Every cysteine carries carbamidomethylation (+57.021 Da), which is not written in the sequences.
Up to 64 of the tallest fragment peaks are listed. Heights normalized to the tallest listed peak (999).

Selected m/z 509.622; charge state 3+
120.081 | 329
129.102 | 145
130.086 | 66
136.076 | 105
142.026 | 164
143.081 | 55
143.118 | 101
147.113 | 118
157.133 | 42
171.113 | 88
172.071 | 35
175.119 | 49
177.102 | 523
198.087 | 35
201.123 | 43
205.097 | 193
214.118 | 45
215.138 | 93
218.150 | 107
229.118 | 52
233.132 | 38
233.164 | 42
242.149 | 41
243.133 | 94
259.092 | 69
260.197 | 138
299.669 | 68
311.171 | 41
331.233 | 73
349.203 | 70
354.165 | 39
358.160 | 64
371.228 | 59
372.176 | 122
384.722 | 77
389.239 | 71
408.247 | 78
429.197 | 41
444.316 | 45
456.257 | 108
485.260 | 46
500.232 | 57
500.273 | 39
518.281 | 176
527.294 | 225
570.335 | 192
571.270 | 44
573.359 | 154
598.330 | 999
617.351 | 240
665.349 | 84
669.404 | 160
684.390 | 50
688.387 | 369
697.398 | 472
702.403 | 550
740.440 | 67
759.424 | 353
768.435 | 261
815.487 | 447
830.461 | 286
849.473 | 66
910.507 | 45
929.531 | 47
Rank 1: RGIEAAVAAAVEELK 99%
Mods: none
Share of listed intensity explained: 63%
Neutral mass: 1525.844 Da
Residues whose order the peaks leave open: R1-E4
Annotation:
120.081 | 329 = ?
129.102 | 145 = y1-H2O
130.086 | 66 = y1-NH3
136.076 | 105 = ?
142.026 | 164 = ?
143.081 | 55 = AA internal
143.118 | 101 = GI-CO internal
147.113 | 118 = y1
157.133 | 42 = ?
171.113 | 88 = GI internal
172.071 | 35 = ?
175.119 | 49 = ?
177.102 | 523 = ?
198.087 | 35 = ?
201.123 | 43 = VE-CO internal
205.097 | 193 = ?
214.118 | 45 = AAA internal
215.138 | 93 = IE-CO internal
218.150 | 107 = ?
229.118 | 52 = VE internal
233.132 | 38 = ?
233.164 | 42 = ?
242.149 | 41 = AAV internal
243.133 | 94 = IE internal
259.092 | 69 = EE internal
260.197 | 138 = y2
299.669 | 68 = b6²⁺
311.171 | 41 = ?
331.233 | 73 = ?
349.203 | 70 = b7²⁺
354.165 | 39 = EEL-H2O internal
358.160 | 64 = VEE internal
371.228 | 59 = y3-H2O
372.176 | 122 = EEL internal
384.722 | 77 = b8²⁺
389.239 | 71 = y3
408.247 | 78 = ?
429.197 | 41 = AVEE internal
444.316 | 45 = ?
456.257 | 108 = b4
485.260 | 46 = ?
500.232 | 57 = ?
500.273 | 39 = y4-H2O
518.281 | 176 = y4
527.294 | 225 = b5
570.335 | 192 = a6
571.270 | 44 = ?
573.359 | 154 = ?
598.330 | 999 = b6
617.351 | 240 = y5
665.349 | 84 = ?
669.404 | 160 = a7
684.390 | 50 = ?
688.387 | 369 = y6
697.398 | 472 = b7
702.403 | 550 = ?
740.440 | 67 = a8
759.424 | 353 = y7
768.435 | 261 = b8
815.487 | 447 = ?
830.461 | 286 = y8
849.473 | 66 = ?
910.507 | 45 = b10
929.531 | 47 = y9

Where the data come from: The sample: organism: human gut microbiota; material: fecal microbes (stool). The enzyme used for digestion was trypsin. Peptides were fragmented with HCD and the spectra were recorded on Orbitrap Fusion.